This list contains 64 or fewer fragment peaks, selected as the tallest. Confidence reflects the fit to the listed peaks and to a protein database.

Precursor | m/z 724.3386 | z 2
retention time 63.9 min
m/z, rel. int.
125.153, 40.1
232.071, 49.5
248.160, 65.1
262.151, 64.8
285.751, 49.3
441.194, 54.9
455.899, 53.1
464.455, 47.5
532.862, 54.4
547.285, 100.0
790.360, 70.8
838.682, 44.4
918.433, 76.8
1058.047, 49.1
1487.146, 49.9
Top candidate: ETDLAQQDGVESR
Confidence: high
Not ruled out: n/a
Mods: none
Calculated mass: 1446.6587 Da
Precursor mass error: +2.7 ppm
Intensity explained: 42%
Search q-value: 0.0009
Source protein: CS domain-containing protein (LOC112280294, A0A2K1L7F1)
Position in protein: 80-92
Taxon: Physcomitrium patens
Fragment annotation:
mz,ion
262.15,y2
441.19,b4-H2O
547.29,y5
790.36,y7
918.43,y8

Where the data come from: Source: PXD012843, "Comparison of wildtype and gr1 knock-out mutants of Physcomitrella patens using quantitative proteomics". Sampled organism(s): Physcomitrium patens. Conditions of this sample: material: protonema; treatment: high light; time: 1 h; mixed genotypes: wild type background (plastid roGFP2 sensor line) and gr1 knockout. Protease: trypsin. The instrument was Q Exactive, and the fragmentation method was HCD.